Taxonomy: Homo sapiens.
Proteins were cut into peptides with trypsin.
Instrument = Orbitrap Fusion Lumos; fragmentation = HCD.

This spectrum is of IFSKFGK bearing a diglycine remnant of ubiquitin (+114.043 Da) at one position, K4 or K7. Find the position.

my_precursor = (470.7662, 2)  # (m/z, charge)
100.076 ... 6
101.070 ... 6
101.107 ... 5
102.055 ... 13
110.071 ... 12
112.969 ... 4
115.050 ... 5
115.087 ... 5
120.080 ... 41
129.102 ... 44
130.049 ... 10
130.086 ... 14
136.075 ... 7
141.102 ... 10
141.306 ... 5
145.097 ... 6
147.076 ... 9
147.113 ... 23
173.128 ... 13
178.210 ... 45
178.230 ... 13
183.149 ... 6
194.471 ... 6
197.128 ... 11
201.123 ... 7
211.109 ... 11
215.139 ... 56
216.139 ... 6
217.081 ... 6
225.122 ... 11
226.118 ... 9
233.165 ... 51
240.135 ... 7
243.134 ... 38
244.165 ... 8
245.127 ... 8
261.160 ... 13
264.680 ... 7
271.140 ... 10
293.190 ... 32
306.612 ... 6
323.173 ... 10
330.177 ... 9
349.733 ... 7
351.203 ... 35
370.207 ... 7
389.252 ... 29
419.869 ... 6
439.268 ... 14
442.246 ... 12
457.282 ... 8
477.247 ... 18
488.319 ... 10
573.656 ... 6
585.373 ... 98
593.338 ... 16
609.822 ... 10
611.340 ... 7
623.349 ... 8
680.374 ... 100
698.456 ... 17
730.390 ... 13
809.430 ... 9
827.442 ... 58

The answer is K4, corresponding to IFSK(gg)FGK. On the basis of y1 at 147.113 and y3 at 351.203, the site that fits is K4, not K7.

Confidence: almost certain, 98%
Fragment annotation:
- y5, 680.37
- y6, 827.44
- a2, 233.17
- y1-H2O, 129.10
- imm(F), 120.08
- y3, 351.20
- y1, 147.11
- internal FSK(gg), 477.25
- y4, 593.34
- y1-NH3, 130.09
- b2, 261.16
- y6-H2O, 809.43
- b3-H2O, 330.18
- imm(K), 101.11